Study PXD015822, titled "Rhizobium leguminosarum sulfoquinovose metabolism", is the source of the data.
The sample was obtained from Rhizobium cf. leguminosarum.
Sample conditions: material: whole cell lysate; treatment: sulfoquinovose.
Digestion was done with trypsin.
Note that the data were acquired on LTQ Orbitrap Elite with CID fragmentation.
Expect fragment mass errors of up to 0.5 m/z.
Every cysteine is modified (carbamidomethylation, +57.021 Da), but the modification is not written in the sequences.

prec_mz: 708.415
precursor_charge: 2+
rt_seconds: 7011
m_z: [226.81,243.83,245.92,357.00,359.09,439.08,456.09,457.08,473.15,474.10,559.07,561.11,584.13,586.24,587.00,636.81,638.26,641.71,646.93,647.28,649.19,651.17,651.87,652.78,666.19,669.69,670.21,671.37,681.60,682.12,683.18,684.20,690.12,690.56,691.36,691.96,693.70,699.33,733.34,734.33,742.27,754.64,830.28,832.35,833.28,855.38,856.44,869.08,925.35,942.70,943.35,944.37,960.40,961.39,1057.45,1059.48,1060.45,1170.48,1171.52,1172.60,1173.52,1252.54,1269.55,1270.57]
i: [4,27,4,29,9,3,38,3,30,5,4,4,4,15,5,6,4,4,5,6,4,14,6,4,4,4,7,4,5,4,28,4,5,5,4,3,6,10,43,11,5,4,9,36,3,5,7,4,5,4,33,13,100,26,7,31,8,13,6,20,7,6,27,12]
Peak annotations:
| m/z | ion |
|---|---|
| 960.40 | y8 |
| 733.34 | y6 |
| 456.09 | b4 |
| 832.35 | y7 |
| 943.35 | b8 |
| 1059.48 | y9 |
| 473.15 | y4 |
| 357.00 | b3 |
| 683.18 | b6 |
| 243.83 | b2 |
| 1269.55 | b11 |
| 961.39 | y8 isotope |
| 1172.60 | y10 |
| 586.24 | y5 |
| 651.17 | y11²⁺ |
| 1170.48 | b10 |
| 944.37 | b8 isotope |
| 1270.57 | b11 isotope |
| 734.33 | y6 isotope |
| 699.33 | precursor-H2O²⁺ |
| 359.09 | y3 |
| 830.28 | b7 |
| 1060.45 | y9 isotope |
| 1173.52 | y10 isotope |
| 1057.45 | b9 |
| 1252.54 | b11-NH3 |
| 1171.52 | b10 isotope |
| 925.35 | b8-H2O |
| 474.10 | y4 isotope |
| 666.19 | b6-NH3 |
| 684.20 | b6 isotope |
| 245.92 | y2 |
| 584.13 | b5 |
| 226.81 | b2-NH3 |
| 833.28 | y7 isotope |
| 439.08 | b4-NH3 |
| 457.08 | b4 isotope |
Possible peptides:
  DQLVQVFLNLVK - secure
Modifications: none; Formula: C66H110N16O18; Precursor neutral mass: 1414.815 Da